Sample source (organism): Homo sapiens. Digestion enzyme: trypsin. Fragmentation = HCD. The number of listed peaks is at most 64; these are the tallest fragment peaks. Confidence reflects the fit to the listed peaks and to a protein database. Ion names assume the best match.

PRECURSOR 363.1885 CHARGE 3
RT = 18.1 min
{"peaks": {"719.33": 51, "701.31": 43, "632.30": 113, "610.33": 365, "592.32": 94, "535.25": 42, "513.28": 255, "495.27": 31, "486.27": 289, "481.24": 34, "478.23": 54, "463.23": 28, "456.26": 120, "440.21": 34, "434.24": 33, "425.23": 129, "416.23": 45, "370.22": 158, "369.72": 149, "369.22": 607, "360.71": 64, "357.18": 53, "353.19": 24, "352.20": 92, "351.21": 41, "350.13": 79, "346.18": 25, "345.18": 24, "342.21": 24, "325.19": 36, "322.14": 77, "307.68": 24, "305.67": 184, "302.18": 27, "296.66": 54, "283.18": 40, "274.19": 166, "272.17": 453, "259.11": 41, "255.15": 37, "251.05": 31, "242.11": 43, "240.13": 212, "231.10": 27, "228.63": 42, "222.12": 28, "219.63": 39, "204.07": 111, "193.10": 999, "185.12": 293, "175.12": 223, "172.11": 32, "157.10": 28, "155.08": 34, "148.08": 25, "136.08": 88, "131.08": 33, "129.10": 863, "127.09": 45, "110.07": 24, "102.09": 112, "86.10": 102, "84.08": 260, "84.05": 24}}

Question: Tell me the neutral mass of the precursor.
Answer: Result 1086.544 Da; calc: (m/z − 1.00728) × 3.

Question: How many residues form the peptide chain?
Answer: Residues: 9.

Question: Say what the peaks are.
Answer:
* 84.05 = imm. E-H2O
* 84.08 = imm. K-NH3
* 127.09 = PG-CO internal
* 136.08 = imm. Y
* 155.08 = PG internal
* 175.12 = y1+
* 185.12 = y3++
* 193.10 = a1+
* 219.63 = y4-H2O++
* 228.63 = y4++
* 242.11 = PGS internal
* 255.15 = y2-NH3+
* 272.17 = y2+
* 283.18 = KPG internal
* 296.66 = y6-H2O++
* 305.67 = y6++
* 322.14 = a2+
* 350.13 = b2+
* 351.21 = y3-H2O+
* 352.20 = y3-NH3+
* 357.18 = prec-H2O+++
* 360.71 = y7-H2O++
* 369.22 = y3+
* 369.72 = y7++
* 425.23 = y8-H2O++
* 434.24 = y8++
* 456.26 = y4+
* 478.23 = b3+
* 495.27 = y5-H2O+
* 513.28 = y5+
* 592.32 = y6-H2O+
* 610.33 = y6+
* 632.30 = b5+
* 719.33 = b6+

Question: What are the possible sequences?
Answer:
#1 (cam)-YEKPGSPPR | fairly confident, 90%